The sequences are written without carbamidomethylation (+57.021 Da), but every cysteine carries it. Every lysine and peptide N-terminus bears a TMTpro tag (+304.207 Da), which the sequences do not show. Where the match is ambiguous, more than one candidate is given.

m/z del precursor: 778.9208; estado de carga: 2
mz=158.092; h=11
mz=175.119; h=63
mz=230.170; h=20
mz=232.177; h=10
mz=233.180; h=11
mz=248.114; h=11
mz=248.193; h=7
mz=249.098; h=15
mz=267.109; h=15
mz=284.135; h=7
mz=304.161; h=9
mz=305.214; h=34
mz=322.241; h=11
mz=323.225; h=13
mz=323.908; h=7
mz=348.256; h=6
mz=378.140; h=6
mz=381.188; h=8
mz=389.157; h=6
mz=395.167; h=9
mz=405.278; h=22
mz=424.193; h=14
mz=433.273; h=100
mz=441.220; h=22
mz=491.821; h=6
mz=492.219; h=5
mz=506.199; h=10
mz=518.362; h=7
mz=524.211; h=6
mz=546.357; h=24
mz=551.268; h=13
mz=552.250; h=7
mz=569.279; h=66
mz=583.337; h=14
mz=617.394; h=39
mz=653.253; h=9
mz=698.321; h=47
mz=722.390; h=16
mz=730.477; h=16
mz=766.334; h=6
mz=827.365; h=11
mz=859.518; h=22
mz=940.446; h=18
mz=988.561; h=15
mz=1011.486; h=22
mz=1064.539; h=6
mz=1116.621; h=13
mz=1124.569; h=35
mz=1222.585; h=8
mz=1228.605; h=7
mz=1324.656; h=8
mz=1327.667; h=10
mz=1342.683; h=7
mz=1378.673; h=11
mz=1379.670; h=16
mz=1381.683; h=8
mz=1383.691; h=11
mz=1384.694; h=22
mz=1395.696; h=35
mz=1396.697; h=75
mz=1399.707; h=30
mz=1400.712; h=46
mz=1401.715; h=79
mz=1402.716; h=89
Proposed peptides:
- QLALEEQHER: very strong
Mods: only the fixed ones
Chemical formula: C60[13C]7H110N18[15N]2O22
Precursor mass error: -0.6 ppm
Intensity explained: 51%
Backbone bonds with an ion: 9 of 9
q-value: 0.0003
Neutral mass: 1555.827 Da
Marked peaks:
mz=158.092; h=11; label=y(1)-NH3
mz=175.119; h=63; label=y(1)
mz=230.170; h=20; label=n/a
mz=232.177; h=10; label=n/a
mz=233.180; h=11; label=n/a
mz=248.114; h=11; label=n/a
mz=248.193; h=7; label=n/a
mz=249.098; h=15; label=int. HE-H2O
mz=267.109; h=15; label=int. HE
mz=284.135; h=7; label=n/a
mz=304.161; h=9; label=y(2)
mz=305.214; h=34; label=tag ion
mz=322.241; h=11; label=n/a
mz=323.225; h=13; label=n/a
mz=323.908; h=7; label=n/a
mz=348.256; h=6; label=n/a
mz=378.140; h=6; label=n/a
mz=381.188; h=8; label=n/a
mz=389.157; h=6; label=n/a
mz=395.167; h=9; label=int. EQH
mz=405.278; h=22; label=a(1)
mz=424.193; h=14; label=y(3)-NH3
mz=433.273; h=100; label=b(1)
mz=441.220; h=22; label=y(3)
mz=491.821; h=6; label=n/a
mz=492.219; h=5; label=n/a
mz=506.199; h=10; label=n/a
mz=518.362; h=7; label=a(2)
mz=524.211; h=6; label=int. EEQH
mz=546.357; h=24; label=b(2)
mz=551.268; h=13; label=y(4)-H2O
mz=552.250; h=7; label=y(4)-NH3
mz=569.279; h=66; label=y(4)
mz=583.337; h=14; label=n/a
mz=617.394; h=39; label=b(3)
mz=653.253; h=9; label=n/a
mz=698.321; h=47; label=y(5)
mz=722.390; h=16; label=n/a
mz=730.477; h=16; label=b(4)
mz=766.334; h=6; label=n/a
mz=827.365; h=11; label=y(6)
mz=859.518; h=22; label=b(5)
mz=940.446; h=18; label=y(7)
mz=988.561; h=15; label=b(6)
mz=1011.486; h=22; label=y(8)
mz=1064.539; h=6; label=n/a
mz=1116.621; h=13; label=b(7)
mz=1124.569; h=35; label=y(9)
mz=1222.585; h=8; label=n/a
mz=1228.605; h=7; label=n/a
mz=1324.656; h=8; label=n/a
mz=1327.667; h=10; label=n/a
mz=1342.683; h=7; label=n/a
mz=1378.673; h=11; label=n/a
mz=1379.670; h=16; label=n/a
mz=1381.683; h=8; label=n/a
mz=1383.691; h=11; label=n/a
mz=1384.694; h=22; label=n/a
mz=1395.696; h=35; label=n/a
mz=1396.697; h=75; label=n/a
mz=1399.707; h=30; label=n/a
mz=1400.712; h=46; label=n/a
mz=1401.715; h=79; label=n/a
mz=1402.716; h=89; label=n/a

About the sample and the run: The biological material was derived from Rattus norvegicus. Experimental condition: material: whole brain. The proteins were cleaved with trypsin. Fragmentation was carried out by HCD, with Orbitrap Fusion as the instrument.